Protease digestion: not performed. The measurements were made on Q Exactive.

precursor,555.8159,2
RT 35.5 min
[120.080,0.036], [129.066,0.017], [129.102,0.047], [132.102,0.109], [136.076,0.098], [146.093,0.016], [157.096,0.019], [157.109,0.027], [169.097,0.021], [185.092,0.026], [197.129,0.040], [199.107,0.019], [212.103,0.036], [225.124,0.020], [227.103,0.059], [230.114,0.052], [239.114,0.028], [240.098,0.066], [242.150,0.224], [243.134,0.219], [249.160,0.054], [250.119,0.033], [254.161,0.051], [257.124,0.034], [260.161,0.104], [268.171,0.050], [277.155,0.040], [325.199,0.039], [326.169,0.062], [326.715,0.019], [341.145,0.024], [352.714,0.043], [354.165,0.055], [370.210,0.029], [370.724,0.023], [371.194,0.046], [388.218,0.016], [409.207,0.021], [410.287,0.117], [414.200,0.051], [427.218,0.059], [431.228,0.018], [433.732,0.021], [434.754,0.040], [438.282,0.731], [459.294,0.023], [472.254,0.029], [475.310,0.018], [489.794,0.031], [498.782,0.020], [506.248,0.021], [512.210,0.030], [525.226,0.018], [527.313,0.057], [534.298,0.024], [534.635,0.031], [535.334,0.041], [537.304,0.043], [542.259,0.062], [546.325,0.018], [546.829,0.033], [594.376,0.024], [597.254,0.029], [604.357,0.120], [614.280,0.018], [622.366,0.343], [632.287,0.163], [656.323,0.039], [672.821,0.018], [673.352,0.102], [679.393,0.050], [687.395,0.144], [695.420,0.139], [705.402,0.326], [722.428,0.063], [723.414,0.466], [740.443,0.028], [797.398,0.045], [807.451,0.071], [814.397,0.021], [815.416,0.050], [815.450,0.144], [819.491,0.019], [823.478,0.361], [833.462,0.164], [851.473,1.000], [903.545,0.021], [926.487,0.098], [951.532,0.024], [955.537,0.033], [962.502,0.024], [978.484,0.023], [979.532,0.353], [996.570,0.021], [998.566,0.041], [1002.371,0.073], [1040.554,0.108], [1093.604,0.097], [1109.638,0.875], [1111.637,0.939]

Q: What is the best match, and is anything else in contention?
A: RPALPSTQQL
Confidence: confident

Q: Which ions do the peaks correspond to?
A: y1 132.10; int. PS-CO 157.10; int. PA 169.10; int. PS 185.09; int. TQ-H2O 212.10; int. TQ 230.11; y2-H2O 242.15; y2-NH3 243.13; b2 254.16; int. QQ 257.12; y2 260.16; b5++ 268.17; b3 325.20; y3-H2O 370.21; y3-NH3 371.19; y3 388.22; a4 410.29; int. PSTQ 414.20; b4 438.28; b5 535.33; int. PSTQQ 542.26; a6 594.38; b6-H2O 604.36; b6 622.37; y6-NH3 656.32; y6 673.35; a7 695.42; b7-H2O 705.40; b7 723.41; a8 823.48; b8-H2O 833.46; b8 851.47; a9 951.53; b9-NH3 962.50; b9 979.53

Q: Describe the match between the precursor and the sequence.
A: Theoretical m/z 555.8169; mass error -1.9 ppm.